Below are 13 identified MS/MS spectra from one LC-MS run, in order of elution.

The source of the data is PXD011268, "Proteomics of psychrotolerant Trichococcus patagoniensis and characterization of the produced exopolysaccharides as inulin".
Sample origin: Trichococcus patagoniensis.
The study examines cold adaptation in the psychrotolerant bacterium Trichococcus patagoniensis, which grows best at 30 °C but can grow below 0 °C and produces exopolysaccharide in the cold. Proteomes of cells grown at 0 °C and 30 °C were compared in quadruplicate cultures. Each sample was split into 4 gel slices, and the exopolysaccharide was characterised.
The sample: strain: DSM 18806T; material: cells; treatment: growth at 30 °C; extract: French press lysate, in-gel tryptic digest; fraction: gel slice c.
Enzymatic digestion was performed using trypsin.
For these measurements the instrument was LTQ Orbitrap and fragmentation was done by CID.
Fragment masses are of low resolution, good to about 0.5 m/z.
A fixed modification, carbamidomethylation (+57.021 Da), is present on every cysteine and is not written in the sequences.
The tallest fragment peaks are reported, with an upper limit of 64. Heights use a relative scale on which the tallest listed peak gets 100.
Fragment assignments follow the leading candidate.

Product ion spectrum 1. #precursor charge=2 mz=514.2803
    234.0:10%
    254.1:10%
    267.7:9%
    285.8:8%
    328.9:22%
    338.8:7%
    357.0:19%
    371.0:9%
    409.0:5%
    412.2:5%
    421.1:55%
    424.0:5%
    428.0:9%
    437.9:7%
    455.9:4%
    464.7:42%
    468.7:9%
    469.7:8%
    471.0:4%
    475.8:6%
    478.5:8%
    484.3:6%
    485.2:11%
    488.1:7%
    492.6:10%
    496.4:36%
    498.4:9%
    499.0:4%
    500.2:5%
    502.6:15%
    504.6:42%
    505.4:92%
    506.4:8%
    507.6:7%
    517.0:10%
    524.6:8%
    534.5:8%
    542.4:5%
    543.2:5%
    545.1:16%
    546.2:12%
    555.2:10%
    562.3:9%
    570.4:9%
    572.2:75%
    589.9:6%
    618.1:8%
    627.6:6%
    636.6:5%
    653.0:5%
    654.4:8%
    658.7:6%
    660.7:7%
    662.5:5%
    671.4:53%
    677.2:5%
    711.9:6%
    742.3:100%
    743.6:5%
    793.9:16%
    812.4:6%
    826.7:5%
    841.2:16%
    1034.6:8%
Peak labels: 234.0 y2 +SK; 371.0 y3 +H; 485.2 y4 +N; 572.2 y5 +S; 671.4 y6 +V; 742.3 y7 +A; 841.2 y8 +V; 421.1 y8^2; 464.7 y9^2 +S; 357.0 b4; 543.2 b6 +VS; 555.2 y5-NH3; 505.4 parent-H2O^2
Best hit: VSVAVSNHSK, probability 99%
Bonds covered: 8 of 9
Protein match: Acetyl-coenzyme A carboxylase carboxyl transferase subunit beta (accD, A0A2T5IKG7)
Position in protein: 184-193
Order not fixed by the main ion series: S9-K10

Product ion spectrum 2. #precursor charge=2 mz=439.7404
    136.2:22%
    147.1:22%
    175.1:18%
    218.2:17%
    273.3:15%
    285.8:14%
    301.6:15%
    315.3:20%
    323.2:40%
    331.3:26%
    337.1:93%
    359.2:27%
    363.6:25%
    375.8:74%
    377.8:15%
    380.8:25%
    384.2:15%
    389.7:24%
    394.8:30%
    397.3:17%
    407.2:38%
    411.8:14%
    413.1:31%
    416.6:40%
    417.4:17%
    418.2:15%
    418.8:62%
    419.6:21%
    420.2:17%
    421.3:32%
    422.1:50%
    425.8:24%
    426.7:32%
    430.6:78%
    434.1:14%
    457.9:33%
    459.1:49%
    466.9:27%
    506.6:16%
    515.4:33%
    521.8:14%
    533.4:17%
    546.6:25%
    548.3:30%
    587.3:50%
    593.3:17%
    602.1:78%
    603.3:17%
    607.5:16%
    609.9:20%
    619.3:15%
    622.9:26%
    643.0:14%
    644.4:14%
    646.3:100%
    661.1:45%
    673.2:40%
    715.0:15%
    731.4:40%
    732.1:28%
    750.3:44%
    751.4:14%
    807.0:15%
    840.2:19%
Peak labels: 147.1 y1 +K; 218.2 y2 +A; 459.1 y4 +QL; 587.3 y5 +Q; 750.3 y6 +Y; 375.8 y6^2; 420.2 b4; 661.1 b6 +QL; 430.6 parent-H2O^2; 751.4 y6 13C
Best hit: AGYQQLAK, probability 99%
Bonds covered: 5 of 7
Protein match: Thymidylate kinase (tmk, A0A2T5IFW5)
Position in protein: 172-179
Order not fixed by the main ion series: A1-G2, Q5-L6

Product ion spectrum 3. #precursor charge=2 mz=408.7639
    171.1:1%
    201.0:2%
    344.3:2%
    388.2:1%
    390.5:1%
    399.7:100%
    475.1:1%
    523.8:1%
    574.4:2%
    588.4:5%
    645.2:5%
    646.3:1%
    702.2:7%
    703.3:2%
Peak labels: 588.4 y5; 399.7 parent-H2O^2
Best hit: EVSILKK, probability 95%
Bonds covered: 1 of 6
Protein match: Small ribosomal subunit protein uS2 (rpsB, A0A2T5IKB4)
Position in protein: 133-139
Order not fixed by the main ion series: E1-V2, S3-K7

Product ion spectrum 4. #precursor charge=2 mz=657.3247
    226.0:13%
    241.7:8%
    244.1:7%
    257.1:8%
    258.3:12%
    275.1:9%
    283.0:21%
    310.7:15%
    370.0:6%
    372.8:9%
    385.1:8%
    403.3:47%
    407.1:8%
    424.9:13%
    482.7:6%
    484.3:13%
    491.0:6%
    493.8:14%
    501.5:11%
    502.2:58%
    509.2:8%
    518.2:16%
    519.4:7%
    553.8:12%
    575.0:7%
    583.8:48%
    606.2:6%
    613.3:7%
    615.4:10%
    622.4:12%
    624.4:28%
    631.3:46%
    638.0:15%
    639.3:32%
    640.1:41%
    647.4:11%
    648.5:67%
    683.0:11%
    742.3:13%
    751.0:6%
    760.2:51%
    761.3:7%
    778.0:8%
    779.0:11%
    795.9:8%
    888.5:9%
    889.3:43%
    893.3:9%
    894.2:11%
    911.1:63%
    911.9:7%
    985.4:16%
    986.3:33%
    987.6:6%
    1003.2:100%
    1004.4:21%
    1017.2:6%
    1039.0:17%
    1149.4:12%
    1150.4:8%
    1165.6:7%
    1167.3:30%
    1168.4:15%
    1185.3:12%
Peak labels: 275.1 y2 +QK; 403.3 y3 +K; 518.2 y4 +D; 631.3 y5 +L; 760.2 y6 +E; 889.3 y7 +E; 1003.2 y8 +N; 502.2 y8^2; 583.8 y9^2 +Y; 424.9 b3 +FYN; 683.0 b5 +EE; 911.1 b7 +LD; 1167.3 b9 +KQ; 385.1 y3-H2O; 613.3 y5-H2O; 742.3 y6-H2O; 985.4 y8-H2O; 407.1 b3-H2O; 779.0 b6-NH3; 893.3 b7-H2O; 894.2 b7-NH3; 283.0 a2; 1149.4 b9-H2O or y9-NH3; 648.5 parent-H2O^2; 519.4 y4 13C; 761.3 y6 13C; 911.9 b7 13C; 1004.4 y8 13C; 1168.4 b9 13C
Best hit: FYNEELDKQK, probability 99%
Bonds covered: 9 of 9
Protein match: Purine nucleoside phosphorylase DeoD-type (deoD, A0A2T5IKW3)
Position in protein: 160-169
Order not fixed by the main ion series: none

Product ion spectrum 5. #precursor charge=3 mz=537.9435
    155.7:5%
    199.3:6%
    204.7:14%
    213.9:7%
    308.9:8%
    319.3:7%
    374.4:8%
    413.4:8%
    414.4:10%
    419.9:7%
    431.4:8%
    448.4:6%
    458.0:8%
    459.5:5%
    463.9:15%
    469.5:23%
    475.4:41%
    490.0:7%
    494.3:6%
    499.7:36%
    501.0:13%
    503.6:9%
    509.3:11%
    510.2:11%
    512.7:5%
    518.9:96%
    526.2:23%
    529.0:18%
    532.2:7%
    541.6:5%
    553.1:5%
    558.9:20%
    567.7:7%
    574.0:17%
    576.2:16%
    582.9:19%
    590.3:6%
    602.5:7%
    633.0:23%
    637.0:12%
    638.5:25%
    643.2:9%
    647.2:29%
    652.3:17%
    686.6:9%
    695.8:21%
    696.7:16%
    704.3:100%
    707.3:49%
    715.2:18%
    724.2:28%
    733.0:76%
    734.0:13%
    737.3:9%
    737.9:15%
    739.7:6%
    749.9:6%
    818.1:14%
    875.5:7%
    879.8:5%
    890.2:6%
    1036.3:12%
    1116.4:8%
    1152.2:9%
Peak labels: 590.3 y6; 518.9 y10^2; 582.9 y11^2 +Q; 647.2 y12^2 +E; 704.3 y13^2 +N; 733.0 y14^2 +G; 319.3 b3 +FGN; 633.0 b11^2; 574.0 y11-H2O^2; 638.5 y12-H2O^2; 652.3 b12-H2O^2; 576.2 b5 or b10^2; 532.2 parent-H2O^3
Best hit: FGNEQPIHVEIGSGK, probability 99%
Bonds covered: 7 of 14
Protein match: tRNA (guanine-N(7)-)-methyltransferase (trmB, A0A2T5IQW2)
Position in protein: 35-49
Order not fixed by the main ion series: P6-V9, E10-I11, G12-K15

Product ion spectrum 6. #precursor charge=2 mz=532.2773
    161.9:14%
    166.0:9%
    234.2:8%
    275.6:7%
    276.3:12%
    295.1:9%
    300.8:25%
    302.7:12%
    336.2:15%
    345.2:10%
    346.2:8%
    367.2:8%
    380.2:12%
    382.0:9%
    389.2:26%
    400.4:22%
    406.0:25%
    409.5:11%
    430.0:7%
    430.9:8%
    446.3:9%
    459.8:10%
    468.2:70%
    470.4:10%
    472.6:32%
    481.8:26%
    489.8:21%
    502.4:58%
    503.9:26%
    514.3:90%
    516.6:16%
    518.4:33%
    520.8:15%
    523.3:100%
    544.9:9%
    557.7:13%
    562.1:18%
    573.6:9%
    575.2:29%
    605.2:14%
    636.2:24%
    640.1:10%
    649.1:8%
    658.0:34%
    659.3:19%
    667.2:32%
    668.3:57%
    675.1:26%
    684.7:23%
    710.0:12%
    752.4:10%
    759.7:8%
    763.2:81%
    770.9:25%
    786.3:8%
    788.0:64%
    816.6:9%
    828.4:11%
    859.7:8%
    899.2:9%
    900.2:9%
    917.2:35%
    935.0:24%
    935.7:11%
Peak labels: 649.1 y5; 763.2 y6 +N; 468.2 y8^2 +GD; 300.8 b4; 562.1 b6 +NF; 675.1 b7 +I; 788.0 b8 +L; 917.2 b9 +E; 899.2 b9-H2O; 900.2 b9-NH3; 523.3 parent-H2O^2
Best hit: GAGDNFILEK, probability 99%
Bonds covered: 7 of 9
Protein match: GTPase Era (era, A0A2T5IKB9)
Position in protein: 103-112
Order not fixed by the main ion series: G1-A2, G3-D4

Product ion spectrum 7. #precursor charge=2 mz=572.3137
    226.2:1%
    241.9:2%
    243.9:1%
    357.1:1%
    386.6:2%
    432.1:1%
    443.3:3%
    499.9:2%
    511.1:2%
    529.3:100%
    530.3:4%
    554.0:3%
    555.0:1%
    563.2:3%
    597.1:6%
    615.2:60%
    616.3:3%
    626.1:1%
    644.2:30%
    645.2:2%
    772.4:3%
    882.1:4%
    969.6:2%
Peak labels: 432.1 y4; 529.3 y5 +P; 644.2 y6 +D; 772.4 y7 +K; 386.6 y7^2; 443.3 y8^2 +L; 615.2 b5; 511.1 y5-H2O; 241.9 b2-NH3; 597.1 b5-H2O; 563.2 parent-H2O^2; 530.3 y5 13C; 616.3 b5 13C; 645.2 y6 13C
Best hit: [Gln->pyro-Glu]-QFLKDPGLSR, probability 99%
Bonds covered: 5 of 9
Protein match: Uracil permease (C8U37_103146, A0A2T5IPP9)
Position in protein: 269-278
Order not fixed by the main ion series: Q1-F2, G7-R10

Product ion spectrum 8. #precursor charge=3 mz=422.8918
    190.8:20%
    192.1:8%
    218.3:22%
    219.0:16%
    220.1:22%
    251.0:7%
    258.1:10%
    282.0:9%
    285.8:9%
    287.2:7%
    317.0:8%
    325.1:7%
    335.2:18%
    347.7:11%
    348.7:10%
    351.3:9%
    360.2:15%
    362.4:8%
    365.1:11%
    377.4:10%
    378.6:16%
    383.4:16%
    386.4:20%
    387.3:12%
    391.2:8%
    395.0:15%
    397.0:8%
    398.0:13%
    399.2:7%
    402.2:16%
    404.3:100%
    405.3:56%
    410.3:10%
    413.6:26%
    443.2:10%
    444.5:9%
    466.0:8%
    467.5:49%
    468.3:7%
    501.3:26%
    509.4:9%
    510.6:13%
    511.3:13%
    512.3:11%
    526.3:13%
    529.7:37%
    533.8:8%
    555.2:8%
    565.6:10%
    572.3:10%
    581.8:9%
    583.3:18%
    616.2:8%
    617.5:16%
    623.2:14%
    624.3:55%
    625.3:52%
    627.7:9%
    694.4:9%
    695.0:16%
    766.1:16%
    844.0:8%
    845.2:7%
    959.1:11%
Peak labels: 218.3 y2 +AK; 402.2 y4 +AL; 501.3 y5 +V; 572.3 y6 +A; 351.3 y7^2 +E; 251.0 b2 +SY
Best hit: SYSVEEAVALAK, probability 90%
Bonds covered: 6 of 11
Protein match: Large ribosomal subunit protein uL1 (rplA, A0A2T5IJB3)
Position in protein: 20-31
Order not fixed by the main ion series: S1-Y2, S3-E5, A9-L10, A11-K12

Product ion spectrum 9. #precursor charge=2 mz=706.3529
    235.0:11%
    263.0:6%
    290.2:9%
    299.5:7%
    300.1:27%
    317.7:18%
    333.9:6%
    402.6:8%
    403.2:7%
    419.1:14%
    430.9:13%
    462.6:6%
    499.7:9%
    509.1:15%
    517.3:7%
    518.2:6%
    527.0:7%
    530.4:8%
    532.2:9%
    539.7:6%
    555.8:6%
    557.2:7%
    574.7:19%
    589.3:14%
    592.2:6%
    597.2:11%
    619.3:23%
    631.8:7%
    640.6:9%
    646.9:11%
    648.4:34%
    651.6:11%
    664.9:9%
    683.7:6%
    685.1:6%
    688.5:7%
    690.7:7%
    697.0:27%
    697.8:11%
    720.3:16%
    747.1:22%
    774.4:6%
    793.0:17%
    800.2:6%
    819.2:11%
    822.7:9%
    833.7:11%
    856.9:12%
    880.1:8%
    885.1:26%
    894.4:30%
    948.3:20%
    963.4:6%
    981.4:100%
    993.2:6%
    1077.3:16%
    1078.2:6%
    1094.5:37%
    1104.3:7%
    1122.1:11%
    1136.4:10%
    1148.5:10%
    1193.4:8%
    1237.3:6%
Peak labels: 419.1 y3 +EDR; 532.2 y4 +L; 619.3 y5 +S; 747.1 y6 +Q; 894.4 y7 +F; 981.4 y8 +S; 1094.5 y9 +I; 1193.4 y10 +V; 597.2 y10^2; 640.6 y11^2 +S; 430.9 b4; 880.1 b8; 993.2 b9 +L; 1237.3 b11 +ED; 963.4 y8-H2O; 1077.3 y9-NH3; 631.8 y11-H2O^2; 300.1 b3-H2O; 1104.3 b10-H2O; 403.2 a4; 290.2 y2 or a3; 697.0 parent-H2O^2; 1078.2 y9-NH3 13C
Best hit: MSVISFQSLEDR, probability 99%
Bonds covered: 10 of 11
Protein match: Ribosomal RNA small subunit methyltransferase H (rsmH, A0A2T5IR35)
Position in protein: 241-252
Order not fixed by the main ion series: E10-D11

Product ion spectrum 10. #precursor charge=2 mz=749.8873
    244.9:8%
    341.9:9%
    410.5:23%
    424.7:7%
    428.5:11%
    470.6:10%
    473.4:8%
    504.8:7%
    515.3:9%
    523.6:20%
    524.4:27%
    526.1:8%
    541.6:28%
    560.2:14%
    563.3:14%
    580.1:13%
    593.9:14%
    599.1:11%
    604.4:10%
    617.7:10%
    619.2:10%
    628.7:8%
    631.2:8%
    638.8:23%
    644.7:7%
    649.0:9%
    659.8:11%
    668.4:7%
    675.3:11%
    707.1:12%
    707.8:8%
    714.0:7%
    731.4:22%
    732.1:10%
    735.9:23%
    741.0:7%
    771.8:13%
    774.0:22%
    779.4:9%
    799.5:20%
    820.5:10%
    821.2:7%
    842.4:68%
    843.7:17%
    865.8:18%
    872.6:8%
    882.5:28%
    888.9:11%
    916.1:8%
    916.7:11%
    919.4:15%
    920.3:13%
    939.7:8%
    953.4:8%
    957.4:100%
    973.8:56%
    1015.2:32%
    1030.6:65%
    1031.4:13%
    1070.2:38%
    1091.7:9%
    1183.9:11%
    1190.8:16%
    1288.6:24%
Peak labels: 842.4 y8; 957.4 y9 +D; 1070.2 y10 +L; 882.5 b7; 524.4 b4-H2O; 741.0 parent-H2O^2
Best hit: EWLLDPQLNGSAR, probability 90%
Bonds covered: 4 of 12
Protein match: Glyoxylase-like metal-dependent hydrolase (Beta-lactamase superfamily II) (C8U37_11750, A0A2T5IF67)
Position in protein: 84-96
Order not fixed by the main ion series: E1-L3, P6-Q7, L8-R13

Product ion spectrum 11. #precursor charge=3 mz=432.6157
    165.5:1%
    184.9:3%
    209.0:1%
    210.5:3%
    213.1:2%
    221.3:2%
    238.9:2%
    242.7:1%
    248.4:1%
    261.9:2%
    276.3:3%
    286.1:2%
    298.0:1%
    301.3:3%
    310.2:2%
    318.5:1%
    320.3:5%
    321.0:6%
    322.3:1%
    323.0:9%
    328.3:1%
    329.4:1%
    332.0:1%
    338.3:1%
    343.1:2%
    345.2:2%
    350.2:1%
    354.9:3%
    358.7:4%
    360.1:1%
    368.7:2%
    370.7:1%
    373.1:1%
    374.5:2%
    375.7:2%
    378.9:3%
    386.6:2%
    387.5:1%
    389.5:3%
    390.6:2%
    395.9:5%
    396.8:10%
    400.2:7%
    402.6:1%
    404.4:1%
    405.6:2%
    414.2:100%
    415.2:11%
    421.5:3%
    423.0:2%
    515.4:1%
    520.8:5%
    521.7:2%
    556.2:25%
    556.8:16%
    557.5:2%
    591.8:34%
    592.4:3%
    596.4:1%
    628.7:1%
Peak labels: 520.8 y9^2; 556.2 y10^2 +A; 591.8 y11^2 +A
Best hit: LAAPLDLLITKK, probability 90%
Bonds covered: 3 of 11
Protein match: Putative phosphoribosyltransferase (C8U37_1052, A0A2T5IMQ7)
Position in protein: 45-56
Order not fixed by the main ion series: P4-K12

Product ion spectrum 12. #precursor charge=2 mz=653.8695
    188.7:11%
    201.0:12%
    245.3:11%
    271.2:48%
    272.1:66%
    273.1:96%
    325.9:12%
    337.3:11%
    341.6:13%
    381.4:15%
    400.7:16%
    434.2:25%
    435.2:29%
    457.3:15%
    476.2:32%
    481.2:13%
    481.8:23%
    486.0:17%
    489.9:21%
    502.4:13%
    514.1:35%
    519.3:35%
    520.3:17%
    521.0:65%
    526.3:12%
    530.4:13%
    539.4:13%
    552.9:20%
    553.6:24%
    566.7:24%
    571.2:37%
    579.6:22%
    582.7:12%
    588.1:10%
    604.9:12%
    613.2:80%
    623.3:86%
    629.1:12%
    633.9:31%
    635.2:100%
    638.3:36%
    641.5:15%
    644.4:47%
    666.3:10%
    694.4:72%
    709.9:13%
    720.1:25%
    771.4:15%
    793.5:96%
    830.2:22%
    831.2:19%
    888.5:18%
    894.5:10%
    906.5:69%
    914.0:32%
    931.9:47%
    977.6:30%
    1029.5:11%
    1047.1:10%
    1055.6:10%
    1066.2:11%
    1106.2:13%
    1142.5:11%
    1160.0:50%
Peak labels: 476.2 y4; 623.3 y5 +F; 694.4 y6 +A; 793.5 y7 +V; 906.5 y8 +I; 977.6 y9 +A; 201.0 b2 +LS; 514.1 b5 +EAI; 613.2 b6 +V; 888.5 y8-H2O; 666.3 b7-H2O; 1029.5 b10-H2O; 1142.5 b11-H2O; 644.4 parent-H2O^2
Best hit: LSEAIVAFTDLK, probability 99%
Bonds covered: 7 of 11
Protein match: Glycerol-3-phosphate dehydrogenase [NAD(P)+] (gpsA, A0A2T5IME9)
Position in protein: 56-67
Order not fixed by the main ion series: L1-S2, T9-K12

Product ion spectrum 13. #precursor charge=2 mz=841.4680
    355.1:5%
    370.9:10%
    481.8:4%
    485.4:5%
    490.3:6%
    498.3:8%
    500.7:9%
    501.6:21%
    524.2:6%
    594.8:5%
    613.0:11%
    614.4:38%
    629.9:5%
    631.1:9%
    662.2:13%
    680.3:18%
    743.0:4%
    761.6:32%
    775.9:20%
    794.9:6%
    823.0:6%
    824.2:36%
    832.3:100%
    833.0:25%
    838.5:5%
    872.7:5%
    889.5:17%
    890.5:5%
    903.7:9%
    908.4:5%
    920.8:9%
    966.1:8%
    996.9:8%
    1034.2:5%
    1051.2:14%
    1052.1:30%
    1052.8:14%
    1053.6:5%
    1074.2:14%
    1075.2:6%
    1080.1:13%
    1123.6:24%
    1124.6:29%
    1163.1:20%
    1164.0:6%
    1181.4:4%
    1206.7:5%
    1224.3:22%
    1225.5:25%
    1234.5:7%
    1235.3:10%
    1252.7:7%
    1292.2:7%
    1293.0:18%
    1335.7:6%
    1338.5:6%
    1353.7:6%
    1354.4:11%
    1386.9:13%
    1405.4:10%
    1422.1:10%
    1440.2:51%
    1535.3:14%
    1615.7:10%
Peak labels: 614.4 y6; 761.6 y7 +F; 889.5 y8 +Q; 1123.6 y10 +AY; 1353.7 y12 +ET; 1181.4 b10; 1252.7 b11 +A; 355.1 y3-H2O; 1206.7 y11-H2O; 1335.7 y12-H2O; 1234.5 b11-H2O; 613.0 y11^2 or b6-NH3; 832.3 parent-H2O^2; 890.5 y8 13C
Best hit: QLSETAYQFIAGLIK, probability 99%
Bonds covered: 7 of 14
Protein match: Glutamine synthetase (C8U37_111101, A0A2T5IJL2)
Position in protein: 266-280
Order not fixed by the main ion series: Q1-S3, E4-T5, A6-Y7, G12-K15